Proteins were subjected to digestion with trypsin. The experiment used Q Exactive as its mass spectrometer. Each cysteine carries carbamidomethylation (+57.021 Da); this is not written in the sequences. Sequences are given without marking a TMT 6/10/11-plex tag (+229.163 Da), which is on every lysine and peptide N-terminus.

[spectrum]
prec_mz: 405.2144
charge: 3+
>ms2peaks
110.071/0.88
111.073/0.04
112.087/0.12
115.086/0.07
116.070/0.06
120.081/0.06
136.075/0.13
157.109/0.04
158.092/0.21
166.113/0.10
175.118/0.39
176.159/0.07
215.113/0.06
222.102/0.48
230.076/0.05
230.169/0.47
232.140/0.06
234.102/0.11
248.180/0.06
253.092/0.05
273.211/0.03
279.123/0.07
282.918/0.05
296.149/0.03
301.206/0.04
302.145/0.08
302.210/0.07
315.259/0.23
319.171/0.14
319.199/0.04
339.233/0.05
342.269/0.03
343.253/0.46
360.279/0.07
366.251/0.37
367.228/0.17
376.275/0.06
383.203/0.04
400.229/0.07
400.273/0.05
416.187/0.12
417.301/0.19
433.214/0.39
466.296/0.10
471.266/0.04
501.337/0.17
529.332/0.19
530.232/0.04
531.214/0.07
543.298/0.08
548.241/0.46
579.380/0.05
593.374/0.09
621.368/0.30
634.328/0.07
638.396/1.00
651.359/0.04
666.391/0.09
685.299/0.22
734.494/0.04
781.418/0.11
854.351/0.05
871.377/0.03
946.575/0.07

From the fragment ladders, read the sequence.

A precursor at m/z 405.2144 with charge 3+ means a neutral mass of 1212.621 Da.

y ions in order from the C-terminus, measured from water plus a proton (19.018):
y1 175.118: +156.100 = R
y2 232.140: +57.022 = G
y3 319.171: +87.031 = S
y4 433.214: +114.043 = N
y5 548.241: +115.027 = D
y6 685.299: +137.058 = H
y7 871.377: +186.078 = W
Step from the final y ion to the whole peptide (MH+): 342.25 = L/I with the terminal +229.16

b series, read from the N-terminus, beginning at a proton (1.007):
b1 343.253: +342.246 = L/I with the terminal +229.16
b2 529.332: +186.079 = W
b3 666.391: +137.059 = H
b4 781.418: +115.027 = D

Answer: the peptide is IWHDNSGR, with calculated mass 1212.620 Da. These steps cannot tell L from I.

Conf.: secure
Labelled peaks:
175.118	y1
232.140	y2
319.171	y3
433.214	y4
548.241	y5
685.299	y6
871.377	y7
343.253	b1
529.332	b2
666.391	b3
781.418	b4
157.109	y1-H2O
158.092	y1-NH3
215.113	y2-NH3
302.145	y3-NH3
416.187	y4-NH3
530.232	y5-H2O
531.214	y5-NH3
854.351	y7-NH3
315.259	a1
501.337	a2
638.396	a3
230.076	internal-DN
253.092	internal-HD
110.071	Imm-H
112.087	Imm-R-NH3
230.169	intact tag
111.073	Imm-H 13C